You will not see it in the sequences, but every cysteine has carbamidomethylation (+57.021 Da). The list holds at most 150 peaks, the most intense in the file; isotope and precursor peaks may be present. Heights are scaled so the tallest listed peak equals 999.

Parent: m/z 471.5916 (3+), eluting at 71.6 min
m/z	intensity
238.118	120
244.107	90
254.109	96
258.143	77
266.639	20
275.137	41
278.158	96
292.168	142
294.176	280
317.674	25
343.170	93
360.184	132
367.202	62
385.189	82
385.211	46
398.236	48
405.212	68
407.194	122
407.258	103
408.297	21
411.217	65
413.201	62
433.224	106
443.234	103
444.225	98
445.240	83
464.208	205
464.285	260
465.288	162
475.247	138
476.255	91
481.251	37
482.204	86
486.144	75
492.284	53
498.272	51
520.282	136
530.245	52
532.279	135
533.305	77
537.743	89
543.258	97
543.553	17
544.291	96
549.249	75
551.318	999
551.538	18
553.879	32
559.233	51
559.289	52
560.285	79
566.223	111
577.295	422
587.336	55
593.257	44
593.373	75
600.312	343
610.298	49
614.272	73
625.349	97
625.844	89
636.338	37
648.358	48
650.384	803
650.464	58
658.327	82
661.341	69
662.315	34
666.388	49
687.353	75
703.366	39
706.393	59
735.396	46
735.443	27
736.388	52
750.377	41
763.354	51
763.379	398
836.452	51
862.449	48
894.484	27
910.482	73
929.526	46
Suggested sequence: YKDIGWVSGIFK
Certainty: 99%
Other candidates: -
Mods: none; Formula: C69H101N15O17; Calculated mass: 1411.7500 Da; Error: +2.1 ppm; Backbone bonds with an ion: 10 of 11; Residues whose order the peaks leave open: F11-K12
Peak labels:
m/z 294.176: y2
m/z 407.258: y3
m/z 464.285: y4
m/z 551.318: y5
m/z 650.384: y6
m/z 836.452: y7
m/z 625.349: y11^2
m/z 292.168: b2
m/z 407.194: b3
m/z 520.282: b4
m/z 577.295: b5
m/z 763.379: b6
m/z 862.449: b7
m/z 475.247: b8^2
m/z 560.285: b10^2
m/z 533.305: y5-18
m/z 275.137: b2-17
m/z 559.289: b5-18
m/z 492.284: a4
m/z 244.107: int(GW)
m/z 258.143: int(SGI)
m/z 405.212: int(SGIF)
m/z 465.288: y4 iso1

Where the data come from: In terms of species, the sample is from Flavobacterium johnsoniae. Sample details: medium: CYE medium. For digestion, trypsin was used. Spectra were acquired on timsTOF Pro.